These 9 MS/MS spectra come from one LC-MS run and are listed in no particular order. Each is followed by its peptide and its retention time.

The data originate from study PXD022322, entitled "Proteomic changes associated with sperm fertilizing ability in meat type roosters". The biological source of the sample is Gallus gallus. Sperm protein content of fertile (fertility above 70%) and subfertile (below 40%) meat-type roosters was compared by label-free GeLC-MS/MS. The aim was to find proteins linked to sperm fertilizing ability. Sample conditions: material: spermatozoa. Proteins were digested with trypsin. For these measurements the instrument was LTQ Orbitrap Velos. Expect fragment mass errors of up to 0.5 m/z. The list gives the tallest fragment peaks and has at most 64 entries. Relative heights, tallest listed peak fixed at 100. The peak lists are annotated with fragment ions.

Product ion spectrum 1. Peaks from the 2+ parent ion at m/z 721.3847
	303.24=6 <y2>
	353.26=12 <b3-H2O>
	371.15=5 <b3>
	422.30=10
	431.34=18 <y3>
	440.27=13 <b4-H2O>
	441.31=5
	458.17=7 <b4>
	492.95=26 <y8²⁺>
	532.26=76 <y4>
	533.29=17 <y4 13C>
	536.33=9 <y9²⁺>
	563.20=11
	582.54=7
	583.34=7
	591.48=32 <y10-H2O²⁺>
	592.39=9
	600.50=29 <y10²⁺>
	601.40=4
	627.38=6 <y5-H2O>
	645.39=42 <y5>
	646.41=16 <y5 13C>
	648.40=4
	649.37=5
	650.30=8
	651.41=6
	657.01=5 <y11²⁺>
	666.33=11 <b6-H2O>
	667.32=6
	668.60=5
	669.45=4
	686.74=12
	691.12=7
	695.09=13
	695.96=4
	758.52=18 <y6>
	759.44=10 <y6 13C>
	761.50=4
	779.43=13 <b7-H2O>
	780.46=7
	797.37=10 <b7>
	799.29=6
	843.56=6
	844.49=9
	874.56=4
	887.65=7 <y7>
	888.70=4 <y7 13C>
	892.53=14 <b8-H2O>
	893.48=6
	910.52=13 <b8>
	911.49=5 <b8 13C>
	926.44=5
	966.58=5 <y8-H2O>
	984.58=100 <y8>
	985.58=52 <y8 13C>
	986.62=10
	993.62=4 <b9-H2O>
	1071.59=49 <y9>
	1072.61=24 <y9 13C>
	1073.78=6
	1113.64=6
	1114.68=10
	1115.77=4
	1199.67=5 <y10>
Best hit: EIQSPELLTQQR, 99%
tR = 45.9 min

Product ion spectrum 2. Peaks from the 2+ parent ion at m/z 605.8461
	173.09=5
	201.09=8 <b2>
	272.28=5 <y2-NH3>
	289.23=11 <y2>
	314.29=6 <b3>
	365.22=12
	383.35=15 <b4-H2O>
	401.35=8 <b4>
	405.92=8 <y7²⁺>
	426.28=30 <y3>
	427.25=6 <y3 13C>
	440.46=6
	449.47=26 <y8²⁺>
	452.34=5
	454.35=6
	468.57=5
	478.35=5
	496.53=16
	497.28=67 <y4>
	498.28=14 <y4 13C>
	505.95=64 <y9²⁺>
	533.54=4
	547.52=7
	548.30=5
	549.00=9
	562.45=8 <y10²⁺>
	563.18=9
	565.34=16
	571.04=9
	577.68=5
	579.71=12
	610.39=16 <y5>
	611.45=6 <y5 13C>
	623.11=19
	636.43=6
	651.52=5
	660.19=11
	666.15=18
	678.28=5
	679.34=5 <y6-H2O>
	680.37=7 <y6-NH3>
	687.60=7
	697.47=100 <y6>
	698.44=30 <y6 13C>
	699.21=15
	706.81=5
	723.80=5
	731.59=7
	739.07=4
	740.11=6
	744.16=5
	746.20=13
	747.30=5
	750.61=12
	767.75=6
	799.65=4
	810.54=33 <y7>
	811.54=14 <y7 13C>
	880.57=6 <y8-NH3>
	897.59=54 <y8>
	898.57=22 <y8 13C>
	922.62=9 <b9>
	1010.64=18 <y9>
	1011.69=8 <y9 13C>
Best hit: SLLSLSLAHNR, 99%
tR = 46.6 min

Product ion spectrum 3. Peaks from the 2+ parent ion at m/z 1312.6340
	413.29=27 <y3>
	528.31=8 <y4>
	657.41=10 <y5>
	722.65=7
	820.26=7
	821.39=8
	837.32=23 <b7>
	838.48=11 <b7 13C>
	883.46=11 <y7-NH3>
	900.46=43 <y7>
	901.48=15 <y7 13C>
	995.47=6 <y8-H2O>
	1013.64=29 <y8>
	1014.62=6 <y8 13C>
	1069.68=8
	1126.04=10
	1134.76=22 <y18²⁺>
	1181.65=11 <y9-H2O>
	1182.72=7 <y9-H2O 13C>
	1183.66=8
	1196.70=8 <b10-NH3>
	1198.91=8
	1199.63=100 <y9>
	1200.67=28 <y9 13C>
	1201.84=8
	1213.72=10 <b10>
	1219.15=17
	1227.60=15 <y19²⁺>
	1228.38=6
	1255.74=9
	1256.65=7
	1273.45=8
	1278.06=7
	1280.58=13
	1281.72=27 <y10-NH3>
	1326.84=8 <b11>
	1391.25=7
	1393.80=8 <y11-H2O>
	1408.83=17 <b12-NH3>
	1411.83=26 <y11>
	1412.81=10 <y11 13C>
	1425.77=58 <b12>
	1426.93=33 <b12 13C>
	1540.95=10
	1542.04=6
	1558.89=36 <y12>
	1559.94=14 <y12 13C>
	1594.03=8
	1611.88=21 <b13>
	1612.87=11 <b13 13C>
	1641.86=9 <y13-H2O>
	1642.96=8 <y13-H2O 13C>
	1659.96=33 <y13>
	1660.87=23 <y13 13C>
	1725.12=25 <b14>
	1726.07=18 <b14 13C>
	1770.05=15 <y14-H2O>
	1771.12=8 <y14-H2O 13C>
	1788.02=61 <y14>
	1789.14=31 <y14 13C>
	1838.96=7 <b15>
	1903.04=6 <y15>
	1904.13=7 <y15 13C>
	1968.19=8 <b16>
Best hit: GIWHNNDKTFLVWINEEDHTR, 99%
tR = 62.9 min

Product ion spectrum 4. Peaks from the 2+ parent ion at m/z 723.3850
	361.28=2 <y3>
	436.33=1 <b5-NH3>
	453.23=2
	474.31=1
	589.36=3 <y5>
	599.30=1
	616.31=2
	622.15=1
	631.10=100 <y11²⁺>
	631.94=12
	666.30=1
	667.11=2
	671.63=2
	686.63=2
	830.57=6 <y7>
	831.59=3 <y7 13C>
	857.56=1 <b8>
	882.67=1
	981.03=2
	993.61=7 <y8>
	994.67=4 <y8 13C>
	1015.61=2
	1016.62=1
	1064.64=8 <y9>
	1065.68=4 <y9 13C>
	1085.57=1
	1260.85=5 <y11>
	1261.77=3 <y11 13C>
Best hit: NAPVAYLQDLDVK, 99%
tR = 64.7 min

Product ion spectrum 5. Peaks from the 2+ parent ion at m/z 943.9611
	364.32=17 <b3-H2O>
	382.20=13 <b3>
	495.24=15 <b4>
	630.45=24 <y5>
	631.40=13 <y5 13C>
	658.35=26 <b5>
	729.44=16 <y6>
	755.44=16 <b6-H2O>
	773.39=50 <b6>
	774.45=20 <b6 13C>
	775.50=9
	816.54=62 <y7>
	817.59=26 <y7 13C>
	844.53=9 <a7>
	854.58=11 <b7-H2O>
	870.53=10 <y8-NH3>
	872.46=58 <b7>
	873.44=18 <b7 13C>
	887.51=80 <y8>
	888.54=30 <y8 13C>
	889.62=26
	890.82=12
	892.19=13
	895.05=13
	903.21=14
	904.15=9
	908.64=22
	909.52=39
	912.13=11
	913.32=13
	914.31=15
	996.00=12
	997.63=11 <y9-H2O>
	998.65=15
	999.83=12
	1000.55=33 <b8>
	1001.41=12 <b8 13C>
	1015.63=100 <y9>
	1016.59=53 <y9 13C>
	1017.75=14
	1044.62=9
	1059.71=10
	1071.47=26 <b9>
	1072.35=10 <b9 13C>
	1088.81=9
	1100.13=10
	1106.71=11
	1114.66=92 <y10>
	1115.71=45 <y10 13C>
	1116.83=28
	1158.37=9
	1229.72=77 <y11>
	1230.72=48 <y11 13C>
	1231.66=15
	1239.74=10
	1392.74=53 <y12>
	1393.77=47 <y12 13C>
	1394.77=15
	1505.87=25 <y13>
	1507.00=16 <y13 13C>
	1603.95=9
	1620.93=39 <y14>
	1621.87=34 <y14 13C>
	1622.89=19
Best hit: HEDLYDVQASVNEVIR, 99%
tR = 63.2 min

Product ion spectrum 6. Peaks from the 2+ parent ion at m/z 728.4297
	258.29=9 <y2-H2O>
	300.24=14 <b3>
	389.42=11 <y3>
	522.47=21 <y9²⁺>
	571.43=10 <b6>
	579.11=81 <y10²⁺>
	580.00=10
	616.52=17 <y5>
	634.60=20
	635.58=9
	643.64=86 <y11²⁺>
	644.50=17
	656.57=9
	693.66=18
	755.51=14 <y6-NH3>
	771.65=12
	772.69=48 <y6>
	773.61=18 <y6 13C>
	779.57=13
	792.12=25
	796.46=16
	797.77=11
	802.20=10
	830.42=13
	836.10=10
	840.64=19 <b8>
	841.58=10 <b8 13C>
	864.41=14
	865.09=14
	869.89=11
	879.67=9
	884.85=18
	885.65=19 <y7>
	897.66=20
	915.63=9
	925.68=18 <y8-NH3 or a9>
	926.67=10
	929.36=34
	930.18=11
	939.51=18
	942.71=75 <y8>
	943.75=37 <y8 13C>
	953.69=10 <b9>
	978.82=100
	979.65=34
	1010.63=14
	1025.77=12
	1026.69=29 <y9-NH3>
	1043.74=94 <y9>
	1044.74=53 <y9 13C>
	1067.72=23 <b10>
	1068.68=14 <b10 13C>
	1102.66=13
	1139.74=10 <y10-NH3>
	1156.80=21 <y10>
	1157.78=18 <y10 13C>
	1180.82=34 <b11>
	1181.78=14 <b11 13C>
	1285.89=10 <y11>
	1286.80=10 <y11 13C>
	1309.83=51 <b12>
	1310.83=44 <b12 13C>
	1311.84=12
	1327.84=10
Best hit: GIEITGIRLNLEK, 99%
tR = 59.7 min

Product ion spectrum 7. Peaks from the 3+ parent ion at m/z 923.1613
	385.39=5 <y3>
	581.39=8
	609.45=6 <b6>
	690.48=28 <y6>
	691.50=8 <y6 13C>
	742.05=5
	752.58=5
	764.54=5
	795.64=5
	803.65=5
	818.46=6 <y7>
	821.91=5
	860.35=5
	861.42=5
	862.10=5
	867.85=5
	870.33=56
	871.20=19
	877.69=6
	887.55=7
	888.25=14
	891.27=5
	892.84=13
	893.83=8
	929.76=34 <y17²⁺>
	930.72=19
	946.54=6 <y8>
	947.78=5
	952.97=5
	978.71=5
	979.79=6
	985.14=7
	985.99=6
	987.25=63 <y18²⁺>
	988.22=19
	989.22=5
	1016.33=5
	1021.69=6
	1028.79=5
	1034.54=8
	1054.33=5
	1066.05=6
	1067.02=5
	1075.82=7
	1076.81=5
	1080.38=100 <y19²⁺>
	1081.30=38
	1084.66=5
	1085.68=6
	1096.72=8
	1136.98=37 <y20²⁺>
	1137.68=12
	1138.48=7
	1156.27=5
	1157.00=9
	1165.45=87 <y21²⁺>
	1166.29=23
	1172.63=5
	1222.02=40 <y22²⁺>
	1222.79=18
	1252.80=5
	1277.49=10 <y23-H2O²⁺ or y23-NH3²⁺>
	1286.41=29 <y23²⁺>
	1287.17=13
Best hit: PVELGLWDGPLSLSEVEQKPAHPLR, 99%
tR = 73.0 min

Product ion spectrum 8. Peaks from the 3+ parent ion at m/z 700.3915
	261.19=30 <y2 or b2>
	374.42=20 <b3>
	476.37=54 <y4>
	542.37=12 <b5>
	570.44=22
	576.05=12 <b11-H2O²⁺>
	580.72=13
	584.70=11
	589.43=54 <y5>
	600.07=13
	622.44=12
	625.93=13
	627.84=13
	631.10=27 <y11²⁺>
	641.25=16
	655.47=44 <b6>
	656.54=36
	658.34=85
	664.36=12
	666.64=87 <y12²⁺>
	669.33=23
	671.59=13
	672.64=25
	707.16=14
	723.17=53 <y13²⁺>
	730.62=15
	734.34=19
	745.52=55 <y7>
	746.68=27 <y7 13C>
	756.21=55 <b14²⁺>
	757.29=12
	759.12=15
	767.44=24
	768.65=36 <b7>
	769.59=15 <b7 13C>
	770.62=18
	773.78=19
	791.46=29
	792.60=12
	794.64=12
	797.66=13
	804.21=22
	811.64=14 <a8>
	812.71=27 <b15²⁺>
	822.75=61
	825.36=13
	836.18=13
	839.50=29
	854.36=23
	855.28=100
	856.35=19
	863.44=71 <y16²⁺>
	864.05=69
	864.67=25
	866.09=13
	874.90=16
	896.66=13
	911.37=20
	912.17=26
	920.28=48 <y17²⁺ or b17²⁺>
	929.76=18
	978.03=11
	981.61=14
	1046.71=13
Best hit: IFIPAILATNNWGVLSQNK, 99%
tR = 93.9 min

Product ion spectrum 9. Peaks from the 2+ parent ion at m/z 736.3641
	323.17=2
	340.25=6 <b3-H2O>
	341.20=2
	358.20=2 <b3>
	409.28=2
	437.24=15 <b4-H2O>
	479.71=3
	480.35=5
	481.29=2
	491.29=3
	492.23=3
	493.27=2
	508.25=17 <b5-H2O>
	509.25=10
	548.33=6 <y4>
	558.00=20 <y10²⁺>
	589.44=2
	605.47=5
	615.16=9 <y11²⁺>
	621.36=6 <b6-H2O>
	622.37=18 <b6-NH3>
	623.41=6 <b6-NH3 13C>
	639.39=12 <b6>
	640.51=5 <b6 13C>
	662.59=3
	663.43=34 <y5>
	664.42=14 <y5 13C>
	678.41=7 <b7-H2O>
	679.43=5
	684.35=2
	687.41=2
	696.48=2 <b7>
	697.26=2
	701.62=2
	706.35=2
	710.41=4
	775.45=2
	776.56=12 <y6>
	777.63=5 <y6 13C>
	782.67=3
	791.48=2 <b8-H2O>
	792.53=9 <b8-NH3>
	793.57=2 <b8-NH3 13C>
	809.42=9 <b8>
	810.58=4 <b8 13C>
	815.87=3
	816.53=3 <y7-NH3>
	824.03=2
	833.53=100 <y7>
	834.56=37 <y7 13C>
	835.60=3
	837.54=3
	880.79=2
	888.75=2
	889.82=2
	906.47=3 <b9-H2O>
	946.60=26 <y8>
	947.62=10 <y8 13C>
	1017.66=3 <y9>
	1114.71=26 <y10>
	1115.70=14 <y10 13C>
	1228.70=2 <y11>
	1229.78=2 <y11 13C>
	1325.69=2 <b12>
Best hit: ENNPALGIDC[+57.0215]LQK, 99%
tR = 48.1 min